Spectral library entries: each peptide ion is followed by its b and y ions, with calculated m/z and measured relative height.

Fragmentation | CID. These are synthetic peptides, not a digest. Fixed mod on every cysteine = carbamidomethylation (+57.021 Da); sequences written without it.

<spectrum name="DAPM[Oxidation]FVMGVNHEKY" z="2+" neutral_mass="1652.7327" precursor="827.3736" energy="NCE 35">
<mz>310.176 439.219 576.278 578.228 612.298 677.296 685.815 690.321 734.342 736.837 769.860 789.389 808.337 846.410 865.358 964.427 977.451 1076.519 1215.529 1223.588 1344.571 1370.623</mz>
<rel_int>2.0 2.0 4.0 3.0 5.0 6.0 2.0 10.0 100.0 7.0 24.0 2.0 3.0 15.0 1.0 5.0 23.0 9.0 3.0 7.0 4.0 1.0</rel_int>
<annotation>"y2" "y3" "y4" "b5" "y10 2+" "b6" "y11 2+" "y5" "y12 2+" "b13 2+" "y13 2+" "y6" "b7" "y7" "b8" "b9" "y8" "y9" "b11" "y10" "b12" "y11"</annotation>
</spectrum>

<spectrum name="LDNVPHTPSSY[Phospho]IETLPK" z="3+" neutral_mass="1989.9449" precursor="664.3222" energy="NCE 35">
<mz>229.118 229.652 244.166 343.161 357.250 442.230 458.297 472.230 515.746 559.262 587.340 607.789 646.271 658.313 676.341 700.424 726.842 767.335 775.369 777.389 824.903 874.442 881.924 939.438 943.454 1214.570</mz>
<rel_int>4.0 1.0 2.0 6.0 1.0 9.0 3.0 1.0 4.0 2.0 3.0 8.0 11.0 1.0 1.0 3.0 3.0 6.0 100.0 3.0 12.0 5.0 52.0 17.0 2.0 2.0</rel_int>
<annotation>"b2" "y4 2+" "y2" "b3" "y3" "b4" "y4" "y7 2+" "y8 2+" "y9 2+" "y5" "y10 2+" "b11 2+" "y11 2+" "b6" "y6" "y12 2+" "b13 2+" "y13 2+" "b7" "y14 2+" "b8" "y15 2+" "y16 2+" "y7" "y10"</annotation>
</spectrum>

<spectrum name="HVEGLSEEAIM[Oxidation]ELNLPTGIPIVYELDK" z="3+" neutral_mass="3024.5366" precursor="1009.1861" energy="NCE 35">
<mz>504.266 536.283 623.315 667.330 671.303 672.874 727.845 729.416 752.357 766.398 784.867 786.438 841.409 842.980 879.482 881.400 889.935 907.501 940.459 952.437 968.970 976.535 981.019 1025.512 1037.561 1065.521 1074.038 1089.619 1130.580 1137.600 1146.641 1180.114 1202.122 1212.557 1245.638 1247.688 1261.646 1302.180 1341.599 1344.741 1382.709 1454.683 1457.825 1568.726 1571.868 1681.810 1684.952</mz>
<rel_int>4.0 2.0 1.0 7.0 4.0 28.0 4.0 7.0 3.0 6.0 4.0 3.0 100.0 47.0 2.0 5.0 2.0 1.0 4.0 6.0 4.0 50.0 8.0 10.0 2.0 9.0 2.0 4.0 3.0 1.0 6.0 6.0 1.0 3.0 2.0 2.0 5.0 1.0 2.0 55.0 2.0 2.0 3.0 3.0 4.0 9.0 3.0</rel_int>
<annotation>"y4" "b5" "b6" "y5" "b12 2+" "y12 2+" "b13 2+" "y13 2+" "b7" "y6" "b14 2+" "y14 2+" "b15 2+" "y15 2+" "y7" "b8" "b16 2+" "y16 2+" "b17 2+" "b9" "b18 2+" "y8" "y17 2+" "b19 2+" "y18 2+" "b10" "b20 2+" "y9" "b21 2+" "y20 2+" "y10" "b22 2+" "y21 2+" "b11" "y22 2+" "y11" "b23 2+" "y23 2+" "b12" "y12" "b25 2+" "b13" "y13" "b14" "y14" "b15" "y15"</annotation>
</spectrum>

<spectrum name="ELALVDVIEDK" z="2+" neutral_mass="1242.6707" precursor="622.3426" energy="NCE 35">
<mz>243.134 262.140 314.171 391.182 409.219 427.255 465.761 501.279 504.266 526.324 557.821 603.335 641.350 718.362 740.419 817.430 853.503 930.514 982.546 1001.551 1097.573 1114.635</mz>
<rel_int>6.0 4.0 6.0 13.0 33.0 8.0 4.0 8.0 19.0 14.0 5.0 18.0 3.0 100.0 6.0 85.0 6.0 16.0 3.0 27.0 7.0 2.0</rel_int>
<annotation>"b2" "y2" "b3" "y3" "y7 2+" "b4" "y8 2+" "y9 2+" "y4" "b5" "y10 2+" "y5" "b6" "y6" "b7" "y7" "b8" "y8" "b9" "y9" "b10" "y10"</annotation>
</spectrum>

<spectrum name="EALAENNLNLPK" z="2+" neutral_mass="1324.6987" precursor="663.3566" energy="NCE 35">
<mz>201.087 244.166 314.171 357.250 385.208 471.293 506.775 514.251 563.317 584.377 598.835 628.294 698.420 742.337 812.462 855.421 941.505 969.464 1012.542 1082.548 1125.626 1179.600</mz>
<rel_int>8.0 73.0 17.0 32.0 9.0 40.0 20.0 12.0 71.0 19.0 5.0 6.0 23.0 4.0 95.0 11.0 99.0 17.0 75.0 100.0 10.0 2.0</rel_int>
<annotation>"b2" "y2" "b3" "y3" "b4" "y4" "y9 2+" "b5" "y10 2+" "y5" "y11 2+" "b6" "y6" "b7" "y7" "b8" "y8" "b9" "y9" "b10" "y10" "b11"</annotation>
</spectrum>

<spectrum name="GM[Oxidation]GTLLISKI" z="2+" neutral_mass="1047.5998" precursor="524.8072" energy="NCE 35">
<mz>205.064 260.197 262.086 347.229 363.133 394.268 459.260 460.313 476.217 496.296 573.397 589.301 686.481 702.385 787.529 789.417 844.550 917.512</mz>
<rel_int>10.0 15.0 2.0 100.0 6.0 2.0 43.0 44.0 18.0 6.0 21.0 32.0 12.0 88.0 4.0 29.0 43.0 25.0</rel_int>
<annotation>"b2" "y2" "b3" "y3" "b4" "y7 2+" "b9 2+" "y4" "b5" "y9 2+" "y5" "b6" "y6" "b7" "y7" "b8" "y8" "b9"</annotation>
</spectrum>

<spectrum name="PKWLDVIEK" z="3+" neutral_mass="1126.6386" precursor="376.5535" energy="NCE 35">
<mz>138.581 147.113 195.123 226.155 244.658 263.163 276.155 302.171 320.676 358.713 370.211 389.239 412.234 426.753 451.753 488.308 491.274 515.800 525.318 603.335 640.345 716.419 739.414 852.498 902.498</mz>
<rel_int>1.0 22.0 8.0 7.0 16.0 10.0 23.0 2.0 57.0 14.0 10.0 100.0 21.0 6.0 9.0 78.0 11.0 27.0 12.0 27.0 19.0 2.0 16.0 6.0 2.0</rel_int>
<annotation>"y2 2+" "y1" "y3 2+" "b2" "y4 2+" "b4 2+" "y2" "y5 2+" "b5 2+" "y6 2+" "b6 2+" "y3" "b3" "b7 2+" "y7 2+" "y4" "b8 2+" "y8 2+" "b4" "y5" "b5" "y6" "b6" "b7" "y7"</annotation>
</spectrum>

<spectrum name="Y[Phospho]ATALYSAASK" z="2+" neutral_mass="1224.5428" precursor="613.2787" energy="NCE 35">
<mz>234.145 305.182 315.074 376.219 416.122 456.245 463.251 487.159 600.243 626.314 739.398 763.306 810.436 850.338 911.483 921.375 982.520 992.412 1079.444</mz>
<rel_int>5.0 5.0 14.0 6.0 27.0 2.0 44.0 18.0 59.0 100.0 58.0 30.0 38.0 3.0 31.0 5.0 1.0 7.0 3.0</rel_int>
<annotation>"y2" "y3" "b2" "y4" "b3" "y9 2+" "y5" "b4" "b5" "y6" "y7" "b6" "y8" "b7" "y9" "b8" "y10" "b9" "b10"</annotation>
</spectrum>

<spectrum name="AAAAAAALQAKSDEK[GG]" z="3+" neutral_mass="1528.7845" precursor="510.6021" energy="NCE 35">
<mz>214.119 261.156 285.156 356.193 390.198 396.198 427.230 460.228 469.775 498.267 552.288 570.804 587.807 592.257 611.351 623.325 635.325 658.844 694.362 720.352 729.881 791.389</mz>
<rel_int>10.0 3.0 11.0 10.0 1.0 2.0 6.0 4.0 4.0 4.0 16.0 1.0 32.0 4.0 2.0 54.0 1.0 53.0 100.0 1.0 5.0 2.0</rel_int>
<annotation>"b3" "y1" "b4" "b5" "y2" "y6 2+" "b6" "y7 2+" "b11 2+" "b7" "y9 2+" "b13 2+" "y10 2+" "y4" "b8" "y11 2+" "b14 2+" "y12 2+" "y13 2+" "y5" "y14 2+" "y6"</annotation>
</spectrum>

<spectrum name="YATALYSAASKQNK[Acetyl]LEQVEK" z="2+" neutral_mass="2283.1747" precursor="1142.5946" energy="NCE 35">
<mz>375.224 407.193 503.282 520.277 628.320 632.325 643.359 683.340 686.875 722.394 745.409 757.912 770.372 801.428 826.936 841.409 882.960 891.457 912.446 915.515 939.502 955.486 975.021 999.478 1005.021 1025.544 1029.557 1061.063 1069.542 1127.573 1157.616 1255.632 1285.711 1369.675 1372.743 1443.780 1514.817 1539.780 1601.849 1652.864 1764.913 1781.907 1877.997 1909.965 1949.034</mz>
<rel_int>8.0 3.0 13.0 7.0 2.0 22.0 1.0 7.0 5.0 3.0 19.0 1.0 14.0 7.0 3.0 7.0 33.0 7.0 12.0 19.0 18.0 7.0 19.0 8.0 24.0 28.0 35.0 10.0 11.0 8.0 26.0 24.0 41.0 17.0 100.0 71.0 44.0 24.0 81.0 23.0 45.0 25.0 6.0 12.0 1.0</rel_int>
<annotation>"y3" "b4" "y4" "b5" "b12 2+" "y5" "y10 2+" "b6" "y11 2+" "y12 2+" "y6" "y13 2+" "b7" "y14 2+" "b15 2+" "b8" "y15 2+" "b16 2+" "b9" "y7" "y16 2+" "b17 2+" "y17 2+" "b10" "b18 2+" "y18 2+" "y8" "y19 2+" "b19 2+" "b11" "y9" "b12" "y10" "b13" "y11" "y12" "y13" "b14" "y14" "b15" "y15" "b16" "y16" "b17" "y17"</annotation>
</spectrum>

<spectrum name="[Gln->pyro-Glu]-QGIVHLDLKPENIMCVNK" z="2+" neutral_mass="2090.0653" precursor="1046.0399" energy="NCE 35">
<mz>360.224 518.272 520.255 607.332 631.356 651.295 720.896 746.383 764.379 786.416 787.407 855.937 859.467 866.431 878.422 905.471 915.966 962.013 972.987 987.562 990.524 1007.465 1084.615 1104.518 1213.658 1232.613 1327.700 1345.697 1440.785 1460.724 1571.825 1573.808 1710.867 1731.856 1830.924</mz>
<rel_int>2.0 33.0 9.0 4.0 19.0 10.0 2.0 91.0 4.0 2.0 2.0 22.0 49.0 5.0 10.0 7.0 5.0 2.0 13.0 44.0 3.0 2.0 1.0 100.0 8.0 28.0 7.0 57.0 12.0 26.0 15.0 15.0 2.0 3.0 7.0</rel_int>
<annotation>"y3" "b5" "y4" "b11 2+" "b6" "y5" "b13 2+" "b7" "y6" "b14 2+" "y13 2+" "y14 2+" "b8" "b15 2+" "y7" "y15 2+" "b16 2+" "y16 2+" "b17 2+" "b9" "y17 2+" "y8" "b10" "y9" "b11" "y10" "b12" "y11" "b13" "y12" "b14" "y13" "y14" "b15" "b16"</annotation>
</spectrum>

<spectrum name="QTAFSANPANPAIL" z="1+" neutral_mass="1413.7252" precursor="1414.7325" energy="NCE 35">
<mz>527.319 598.356 695.409 720.331 809.452 817.384 880.489 888.421 967.521 1002.464 1099.517 1114.589 1170.554 1185.626 1283.638 1286.674</mz>
<rel_int>1.0 1.0 32.0 13.0 7.0 3.0 2.0 13.0 27.0 60.0 3.0 9.0 16.0 5.0 100.0 11.0</rel_int>
<annotation>"y5" "y6" "y7" "b7" "y8" "b8" "y9" "b9" "y10" "b10" "b11" "y11" "b12" "y12" "b13" "y13"</annotation>
</spectrum>

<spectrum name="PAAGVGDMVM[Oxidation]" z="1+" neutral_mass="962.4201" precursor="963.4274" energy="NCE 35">
<mz>297.156 396.162 453.246 511.189 568.211 667.279 699.313 724.300 795.338 798.381 866.375</mz>
<rel_int>2.0 14.0 11.0 1.0 58.0 8.0 38.0 24.0 29.0 100.0 3.0</rel_int>
<annotation>"b4" "y3" "b6" "y4" "y5" "y6" "b8" "y7" "y8" "b9" "y9"</annotation>
</spectrum>